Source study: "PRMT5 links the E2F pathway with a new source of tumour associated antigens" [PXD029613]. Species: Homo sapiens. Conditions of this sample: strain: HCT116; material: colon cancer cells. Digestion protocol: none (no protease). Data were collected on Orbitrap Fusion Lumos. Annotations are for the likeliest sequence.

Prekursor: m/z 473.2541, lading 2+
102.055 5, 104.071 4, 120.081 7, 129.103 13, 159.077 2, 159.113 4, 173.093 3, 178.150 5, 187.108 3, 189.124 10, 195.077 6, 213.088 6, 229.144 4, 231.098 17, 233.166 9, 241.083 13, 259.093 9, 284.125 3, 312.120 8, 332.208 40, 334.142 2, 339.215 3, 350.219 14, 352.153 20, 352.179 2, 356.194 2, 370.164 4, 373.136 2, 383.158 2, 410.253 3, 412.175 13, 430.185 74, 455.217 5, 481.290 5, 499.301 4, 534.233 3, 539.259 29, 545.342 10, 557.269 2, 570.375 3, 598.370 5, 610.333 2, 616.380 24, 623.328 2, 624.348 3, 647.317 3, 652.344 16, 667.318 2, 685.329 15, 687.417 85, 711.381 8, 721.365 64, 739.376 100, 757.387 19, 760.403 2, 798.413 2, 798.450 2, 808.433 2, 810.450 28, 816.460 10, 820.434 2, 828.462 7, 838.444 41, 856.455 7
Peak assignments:
a1+	102.055
internal-SV-CO	159.113
internal-SV	187.108
y2+	189.124
a2+	231.098
b2-H2O+	241.083
b2+	259.093
b3-H2O+	312.120
b4-H2O+	383.158
b5-H2O+	539.259
y5+	545.342
b5+	557.269
y6-H2O+	598.370
y6+	616.380
b6-H2O+	652.344
y7+	687.417
b7-H2O+	739.376
b7+	757.387
y8-H2O+	798.450
y8+	816.460
a8+	828.462
b8-H2O+	838.444
b8+	856.455
Peptide call: EEAARLSVA (prob. 99%)
Molecular formula: C39H68N12O15
Precursor mass error: +1.0 ppm
Matched intensity: 52%
Bonds covered: 7 of 8
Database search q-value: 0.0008
Species: Homo sapiens
Neutral mass: 944.494 Da
Order not shown by the fragments: L6-S7